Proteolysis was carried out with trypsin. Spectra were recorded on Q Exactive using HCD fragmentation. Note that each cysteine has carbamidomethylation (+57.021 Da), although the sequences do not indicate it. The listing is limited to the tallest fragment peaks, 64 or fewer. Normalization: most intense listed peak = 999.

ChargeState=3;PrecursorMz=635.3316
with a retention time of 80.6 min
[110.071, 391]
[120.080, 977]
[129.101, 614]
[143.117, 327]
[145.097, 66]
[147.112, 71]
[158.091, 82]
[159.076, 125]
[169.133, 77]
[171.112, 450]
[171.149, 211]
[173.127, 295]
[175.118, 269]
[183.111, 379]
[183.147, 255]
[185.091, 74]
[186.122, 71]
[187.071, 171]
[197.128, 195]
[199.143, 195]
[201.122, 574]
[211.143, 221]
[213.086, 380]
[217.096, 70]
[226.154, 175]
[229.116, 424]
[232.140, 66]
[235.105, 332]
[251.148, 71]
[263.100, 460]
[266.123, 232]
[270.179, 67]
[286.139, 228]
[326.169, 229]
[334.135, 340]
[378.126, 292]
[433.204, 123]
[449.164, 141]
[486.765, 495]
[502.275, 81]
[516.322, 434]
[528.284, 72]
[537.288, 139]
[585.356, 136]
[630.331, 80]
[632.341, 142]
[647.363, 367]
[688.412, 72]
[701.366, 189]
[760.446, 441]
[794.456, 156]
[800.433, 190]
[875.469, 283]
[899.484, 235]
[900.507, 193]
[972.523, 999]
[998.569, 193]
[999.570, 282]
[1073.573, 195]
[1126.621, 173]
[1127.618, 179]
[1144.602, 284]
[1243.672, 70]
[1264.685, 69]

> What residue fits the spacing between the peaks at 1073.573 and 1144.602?
The residue matching the gap of 71.029 is alanine (A), residue mass 71.037.

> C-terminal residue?
Arginine (R).

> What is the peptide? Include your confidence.
LDFDAVVATPDLMGKVGR
Match probability: 99%
Lower-ranked matches: nothing close

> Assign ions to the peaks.
| m/z | ion |
|---|---|
| 120.08 | Imm-F |
| 143.12 | internal AV-CO |
| 158.09 | y1-NH3 |
| 159.08 | internal DA-CO |
| 171.11 | internal AV |
| 171.15 | internal VV-CO |
| 175.12 | y1 |
| 185.09 | internal PD-CO |
| 186.12 | internal GK |
| 187.07 | internal DA |
| 199.14 | internal VV |
| 201.12 | a2 |
| 213.09 | internal PD |
| 229.12 | b2 |
| 232.14 | y2 |
| 235.11 | internal DF-CO |
| 263.10 | internal DF |
| 270.18 | internal AVV |
| 286.14 | internal DAV |
| 326.17 | internal PDL |
| 334.14 | internal FDA |
| 378.13 | internal DFD |
| 433.20 | internal FDAV |
| 449.16 | internal DFDA |
| 486.77 | y9++ |
| 516.32 | y5 |
| 528.28 | y10-H2O++ |
| 537.29 | y10++ |
| 630.33 | y6-NH3 |
| 647.36 | y6 |
| 760.45 | y7 |
| 875.47 | y8 |
| 972.52 | y9 |
| 1073.57 | y10 |
| 1144.60 | y11 |
| 1243.67 | y12 |
Looks chimeric with: ISIPLIHQVVVAQNAAAR/3 at m/z 634.04, with y7 701.37, y8 800.43, y10 998.57, y11 1126.62